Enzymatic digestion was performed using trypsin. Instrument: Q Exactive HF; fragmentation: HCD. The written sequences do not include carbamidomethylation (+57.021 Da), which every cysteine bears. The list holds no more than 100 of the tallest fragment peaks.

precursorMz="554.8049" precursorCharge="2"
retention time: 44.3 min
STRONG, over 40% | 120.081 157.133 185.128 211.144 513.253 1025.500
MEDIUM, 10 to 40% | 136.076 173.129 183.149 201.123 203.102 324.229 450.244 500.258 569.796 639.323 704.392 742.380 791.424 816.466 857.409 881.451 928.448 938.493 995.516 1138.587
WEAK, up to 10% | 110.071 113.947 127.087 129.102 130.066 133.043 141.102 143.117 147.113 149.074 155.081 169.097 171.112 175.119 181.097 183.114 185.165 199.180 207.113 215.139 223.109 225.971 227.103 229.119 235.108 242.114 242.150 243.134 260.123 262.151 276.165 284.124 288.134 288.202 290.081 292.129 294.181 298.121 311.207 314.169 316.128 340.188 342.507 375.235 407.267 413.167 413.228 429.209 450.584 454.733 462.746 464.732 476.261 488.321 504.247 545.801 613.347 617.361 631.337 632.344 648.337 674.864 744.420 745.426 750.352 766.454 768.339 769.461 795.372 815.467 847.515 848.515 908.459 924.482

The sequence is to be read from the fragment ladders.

The precursor ion (m/z 554.8049, charge 2+) has a neutral mass of 1107.595 Da.

Series: y; read from: C-terminus; start: water plus a proton (19.018):
y1 175.119: +156.101 = R
y2 262.151: +87.032 = S
y3 375.235: +113.084 = L/I
y4 488.321: +113.086 = L/I
y5 617.361: +129.040 = E
y6 704.392: +87.031 = S
y7 791.424: +87.032 = S
y8 938.493: +147.069 = F
y9 995.516: +57.023 = G
End of the y ladder to MH+: 113.09 = L/I

Result: LGFSSELLSR, 1107.592 Da (calculated). These steps cannot tell L from I.

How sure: 0.99
Matched peaks:
mz,ion
120.081,Imm-F
791.424,y7
995.516,y9
704.392,y6
938.493,y8
175.119,y1
171.112,b2
617.361,y5
488.321,y4
143.117,a2
262.151,y2
375.235,y3
545.801,precursor-H2O^2+